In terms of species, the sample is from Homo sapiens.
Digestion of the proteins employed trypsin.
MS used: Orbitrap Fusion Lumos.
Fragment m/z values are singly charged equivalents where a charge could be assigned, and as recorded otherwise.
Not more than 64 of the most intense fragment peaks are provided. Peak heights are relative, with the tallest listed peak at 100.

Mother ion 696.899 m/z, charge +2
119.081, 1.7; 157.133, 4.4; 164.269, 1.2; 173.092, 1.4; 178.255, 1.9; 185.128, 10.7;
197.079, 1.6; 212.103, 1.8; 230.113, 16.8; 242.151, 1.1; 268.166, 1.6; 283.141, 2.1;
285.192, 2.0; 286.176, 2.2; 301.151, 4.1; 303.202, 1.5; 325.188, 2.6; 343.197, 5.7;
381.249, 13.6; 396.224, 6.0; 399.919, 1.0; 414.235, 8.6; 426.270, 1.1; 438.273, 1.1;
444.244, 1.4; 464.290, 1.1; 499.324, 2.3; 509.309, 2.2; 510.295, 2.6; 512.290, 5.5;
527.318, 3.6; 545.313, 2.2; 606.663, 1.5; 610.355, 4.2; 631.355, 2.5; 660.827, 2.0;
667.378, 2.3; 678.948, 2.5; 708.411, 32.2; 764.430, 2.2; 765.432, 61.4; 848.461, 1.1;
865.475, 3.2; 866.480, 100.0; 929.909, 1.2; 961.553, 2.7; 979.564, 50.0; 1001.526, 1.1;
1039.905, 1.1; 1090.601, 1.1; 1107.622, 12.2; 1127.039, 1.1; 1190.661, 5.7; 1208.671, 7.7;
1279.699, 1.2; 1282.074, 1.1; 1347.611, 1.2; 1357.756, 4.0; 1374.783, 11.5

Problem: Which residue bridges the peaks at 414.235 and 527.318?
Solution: gap=113.083; residue=leucine or isoleucine (L/I); residue mass=113.084

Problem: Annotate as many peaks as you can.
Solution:
| m/z | ion |
|---|---|
| 381.249 | y3 +PVR[+10.0083] |
| 512.290 | y4 +M |
| 708.411 | y6 +PV |
| 765.432 | y7 +G |
| 866.480 | y8 +T |
| 979.564 | y9 +L |
| 1107.622 | y10 +Q |
| 1279.699 | y12 +AT |
| 185.128 | b2 +LA |
| 286.176 | b3 +T |
| 414.235 | b4 +Q |
| 527.318 | b5 +L |
| 1208.671 | b12 |
| 848.461 | y8-H2O |
| 961.553 | y9-H2O |
| 1090.601 | y10-NH3 |
| 545.313 | y10-H2O^2+ |
| 631.355 | y12-H2O^2+ |
| 268.166 | b3-H2O |
| 396.224 | b4-H2O |
| 509.309 | b5-H2O |
| 510.295 | b5-NH3 |
| 610.355 | b6-H2O |
| 667.378 | b7-H2O |
| 764.430 | b8-H2O |
| 1190.661 | b12-H2O |
| 157.133 | a2 |
| 499.324 | a5 |
| 173.092 | int(AT) |
| 212.103 | int(TQ-H2O) |
| 230.113 | int(TQ) |
| 242.151 | int(QL) |
| 283.141 | int(ATQ-H2O) |
| 301.151 | int(ATQ) |
| 325.188 | int(TQL-H2O) |
| 343.197 | int(TQL) |
| 444.244 | int(TQLT) |

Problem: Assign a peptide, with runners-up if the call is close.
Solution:
#1 LATQLTGPVMPVR[+10.0083] - high, 99%

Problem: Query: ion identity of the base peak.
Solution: m/z 866.480 is y8: the last 8 residues (TGPVMPVR), charge 1+.